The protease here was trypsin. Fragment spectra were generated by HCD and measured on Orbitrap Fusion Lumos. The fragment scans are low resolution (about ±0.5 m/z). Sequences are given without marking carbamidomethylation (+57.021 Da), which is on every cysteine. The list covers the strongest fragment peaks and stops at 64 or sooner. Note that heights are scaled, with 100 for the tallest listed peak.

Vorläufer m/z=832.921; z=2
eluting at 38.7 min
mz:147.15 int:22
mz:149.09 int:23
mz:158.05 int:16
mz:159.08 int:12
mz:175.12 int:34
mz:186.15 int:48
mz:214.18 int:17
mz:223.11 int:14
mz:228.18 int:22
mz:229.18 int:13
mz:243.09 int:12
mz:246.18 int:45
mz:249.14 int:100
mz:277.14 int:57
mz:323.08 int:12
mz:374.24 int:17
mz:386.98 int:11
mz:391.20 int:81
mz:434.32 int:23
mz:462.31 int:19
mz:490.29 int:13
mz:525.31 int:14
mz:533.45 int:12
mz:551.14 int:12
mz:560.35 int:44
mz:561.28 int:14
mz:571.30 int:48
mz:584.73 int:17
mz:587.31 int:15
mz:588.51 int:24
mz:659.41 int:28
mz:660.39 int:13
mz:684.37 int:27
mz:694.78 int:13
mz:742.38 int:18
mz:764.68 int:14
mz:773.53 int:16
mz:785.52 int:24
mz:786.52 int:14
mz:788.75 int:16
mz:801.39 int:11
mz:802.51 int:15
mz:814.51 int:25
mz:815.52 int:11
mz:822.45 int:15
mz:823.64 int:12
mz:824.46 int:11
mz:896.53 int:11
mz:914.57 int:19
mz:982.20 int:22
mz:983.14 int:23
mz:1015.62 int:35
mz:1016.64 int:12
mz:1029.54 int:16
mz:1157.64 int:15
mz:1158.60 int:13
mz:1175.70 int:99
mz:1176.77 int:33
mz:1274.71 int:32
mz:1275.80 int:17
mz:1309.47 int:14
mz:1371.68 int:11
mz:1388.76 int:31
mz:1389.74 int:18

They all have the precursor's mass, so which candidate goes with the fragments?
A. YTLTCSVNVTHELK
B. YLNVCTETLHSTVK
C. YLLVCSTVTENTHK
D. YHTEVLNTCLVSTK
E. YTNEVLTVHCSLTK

YLNVCTETLHSTVK (B). In terms of matched b and y ions, the counts are 1 for A, 17 for B, 8 for C, 2 for D and 2 for E.

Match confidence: secure
Explained peaks: y1 at 147.15 | y2-18 at 228.18 | y2 at 246.18 | a2 at 249.14 | b2 at 277.14 | b3-17 at 374.24 | b3 at 391.20 | y4 at 434.32 | a4 at 462.31 | b4 at 490.29 | y5 at 571.30 | y10^2 at 588.51 | y6 at 684.37 | y7 at 785.52 | y7 isotope at 786.52 | y8-18 at 896.53 | y8 at 914.57 | y9 at 1015.62 | y9 isotope at 1016.64 | y10-18 at 1157.64 | y10 at 1175.70 | y10 isotope at 1176.77 | y11 at 1274.71 | y11 isotope at 1275.80 | y12-17 at 1371.68 | y12 at 1388.76 | y12 isotope at 1389.74